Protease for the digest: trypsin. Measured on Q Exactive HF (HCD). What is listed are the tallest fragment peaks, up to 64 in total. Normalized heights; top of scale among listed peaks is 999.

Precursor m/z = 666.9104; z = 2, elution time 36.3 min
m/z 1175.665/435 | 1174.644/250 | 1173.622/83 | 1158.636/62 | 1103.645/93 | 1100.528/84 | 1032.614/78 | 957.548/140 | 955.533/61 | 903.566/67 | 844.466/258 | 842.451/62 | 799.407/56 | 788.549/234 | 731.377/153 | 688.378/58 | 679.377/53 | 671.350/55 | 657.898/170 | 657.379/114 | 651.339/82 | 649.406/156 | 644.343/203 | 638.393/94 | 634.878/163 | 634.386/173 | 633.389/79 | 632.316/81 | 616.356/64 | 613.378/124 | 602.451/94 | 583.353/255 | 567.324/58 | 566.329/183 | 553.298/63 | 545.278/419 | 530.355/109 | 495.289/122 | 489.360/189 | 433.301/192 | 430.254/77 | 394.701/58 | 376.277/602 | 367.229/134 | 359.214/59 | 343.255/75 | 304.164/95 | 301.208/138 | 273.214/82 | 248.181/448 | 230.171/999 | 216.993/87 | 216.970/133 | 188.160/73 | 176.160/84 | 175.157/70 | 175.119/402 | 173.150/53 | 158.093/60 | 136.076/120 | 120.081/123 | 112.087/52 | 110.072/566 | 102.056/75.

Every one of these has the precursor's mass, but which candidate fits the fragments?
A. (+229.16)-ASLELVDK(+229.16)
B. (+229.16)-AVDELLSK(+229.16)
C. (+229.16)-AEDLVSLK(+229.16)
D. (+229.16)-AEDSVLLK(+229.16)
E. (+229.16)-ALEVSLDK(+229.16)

Select D ((+229.16)-AEDSVLLK(+229.16)).

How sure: 99%
Fragment annotation: 102.06: immonium E; 230.17: cleaved tag; 273.21: a1; 301.21: b1; 376.28: y1; 430.25: b2; 489.36: y2; 545.28: b3; 602.45: y3; 632.32: b4; 657.90: prec-H2O++; 731.38: b5; 788.55: y5; 844.47: b6; 903.57: y6; 957.55: b7; 1032.61: y7